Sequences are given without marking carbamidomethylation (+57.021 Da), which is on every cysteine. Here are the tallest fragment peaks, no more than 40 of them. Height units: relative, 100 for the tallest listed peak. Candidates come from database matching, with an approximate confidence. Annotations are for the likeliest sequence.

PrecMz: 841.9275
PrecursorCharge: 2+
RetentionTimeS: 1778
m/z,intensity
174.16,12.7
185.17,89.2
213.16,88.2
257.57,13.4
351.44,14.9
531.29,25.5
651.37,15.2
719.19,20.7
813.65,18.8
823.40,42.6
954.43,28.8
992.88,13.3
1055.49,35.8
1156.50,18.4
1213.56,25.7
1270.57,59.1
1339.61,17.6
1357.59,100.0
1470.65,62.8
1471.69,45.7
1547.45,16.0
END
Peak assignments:
* 185.17 = a2
* 213.16 = b2
* 531.29 = y5
* 823.40 = y7
* 954.43 = y8
* 1055.49 = y9
* 1213.56 = y11
* 1270.57 = y12
* 1339.61 = y13-H2O
* 1357.59 = y13
Top candidate: IVLSGGTTMYEGIGER
Conf.: 99%
Could also be: nothing close
PTMs: none; Elemental formula: C72H119N19O25S; Calculated mass: 1681.8345 Da; Precursor error: +3.5 ppm; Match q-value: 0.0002; Observed mass: 1681.840 Da; Cleavage: one end was not made by the enzyme; Order not shown by the fragments: I1-V2, G6-T7, Y10-E11, G12-R16

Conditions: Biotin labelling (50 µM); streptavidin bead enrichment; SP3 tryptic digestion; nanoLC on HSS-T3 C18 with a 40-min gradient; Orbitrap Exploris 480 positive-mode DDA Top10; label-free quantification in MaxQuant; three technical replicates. Conditions of this sample: organism: Plasmodium falciparum; strain: NF54; extract: streptavidin pull-down of biotinylated proteins; method: nanoLC-MS/MS Orbitrap Exploris 480 DDA positive mode. The protein sample was treated with trypsin for digestion. Fragmentation used: HCD.